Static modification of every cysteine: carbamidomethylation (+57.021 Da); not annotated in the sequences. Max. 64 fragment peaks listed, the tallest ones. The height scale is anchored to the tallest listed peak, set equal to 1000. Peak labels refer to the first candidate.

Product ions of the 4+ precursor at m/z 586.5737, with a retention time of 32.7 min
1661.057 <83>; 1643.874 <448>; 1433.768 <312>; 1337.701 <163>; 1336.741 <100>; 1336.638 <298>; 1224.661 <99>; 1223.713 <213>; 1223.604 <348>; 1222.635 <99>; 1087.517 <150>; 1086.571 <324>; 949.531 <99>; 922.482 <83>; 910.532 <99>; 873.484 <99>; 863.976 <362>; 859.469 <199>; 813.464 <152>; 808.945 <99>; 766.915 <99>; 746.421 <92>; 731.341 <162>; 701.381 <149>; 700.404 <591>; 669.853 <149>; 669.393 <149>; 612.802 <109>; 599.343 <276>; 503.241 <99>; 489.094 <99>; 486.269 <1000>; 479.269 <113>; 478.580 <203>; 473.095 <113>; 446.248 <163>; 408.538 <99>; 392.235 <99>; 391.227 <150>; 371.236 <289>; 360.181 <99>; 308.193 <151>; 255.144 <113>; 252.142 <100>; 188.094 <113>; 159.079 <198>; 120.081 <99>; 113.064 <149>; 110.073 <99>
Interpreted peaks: immonium H (110.073), y_2-17 (255.144), int LPP (308.193), y_3 (371.236), b_10(3+) (408.538), b_11(3+) (446.248), b_12(3+) (478.580), b_8(2+) (479.269), y_4 (486.269), y_5 (599.343), y_6 (700.404), b_6 (731.341), y_7 (813.464), b_15-18(2+) (863.976), y_8 (910.532), b_9 (1086.571), b_10 (1223.604), b_11 (1336.741), b_12 (1433.768), b_14 (1643.874)
Assignment: HLHEVDLLEHLPPITIDVPR
Certainty: 99%
Calculated monoisotopic mass: 2342.2747 Da | Share of listed intensity explained: 59% | Source protein: SSD domain-containing protein (T265_09470, A0A074Z5P5) | Residues: 1379-1398 | Protein's organism: Opisthorchis viverrini | Precursor neutral mass: 2342.266 Da | Stretches of unproven order: H1-D6, V18-R20

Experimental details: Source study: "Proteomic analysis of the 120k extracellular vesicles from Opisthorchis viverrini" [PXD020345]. Sampled organism(s): Opisthorchis viverrini. Sample details: material: 120k extracellular vesicles from adult worm excretory/secretory products; medium: RPMI 1640 with 1% glucose; extract: intravesicular cargo proteins (sonication release); fraction: gel slice 1. For digestion, trypsin was used. The instrument was TripleTOF 6600.